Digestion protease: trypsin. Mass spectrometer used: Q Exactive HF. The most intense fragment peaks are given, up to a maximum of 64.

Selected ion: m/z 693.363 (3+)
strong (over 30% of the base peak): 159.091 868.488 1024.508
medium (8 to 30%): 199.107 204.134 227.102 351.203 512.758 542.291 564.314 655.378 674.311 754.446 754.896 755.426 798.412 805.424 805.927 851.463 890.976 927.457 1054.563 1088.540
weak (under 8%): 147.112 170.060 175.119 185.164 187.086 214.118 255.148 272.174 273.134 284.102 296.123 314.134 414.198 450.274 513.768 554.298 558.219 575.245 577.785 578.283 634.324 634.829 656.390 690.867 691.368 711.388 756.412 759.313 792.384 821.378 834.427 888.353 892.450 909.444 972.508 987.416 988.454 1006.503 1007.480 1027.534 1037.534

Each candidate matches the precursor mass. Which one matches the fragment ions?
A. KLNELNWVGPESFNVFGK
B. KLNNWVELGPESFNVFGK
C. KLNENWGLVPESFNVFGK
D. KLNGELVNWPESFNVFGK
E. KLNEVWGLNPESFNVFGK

D, KLNGELVNWPESFNVFGK.

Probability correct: 99%
Assigned peaks:
- y1, 147.11
- W immonium, 159.09
- internal-PE-CO, 199.11
- y2, 204.13
- internal-VN, 214.12
- internal-PE, 227.10
- internal-PES-H2O, 296.12
- internal-PES, 314.13
- y3, 351.20
- internal-LNGE, 414.20
- y4, 450.27
- y9++, 512.76
- b5, 542.29
- y5, 564.31
- internal-PESFN, 575.25
- b6, 655.38
- internal-PESFNV, 674.31
- y6, 711.39
- b7, 754.45
- y7, 798.41
- b8-NH3, 851.46
- b8, 868.49
- y8-H2O, 909.44
- y8, 927.46
- y9-H2O, 1006.50
- y9-NH3, 1007.48
- y9, 1024.51
- b9-NH3, 1037.53
- b9, 1054.56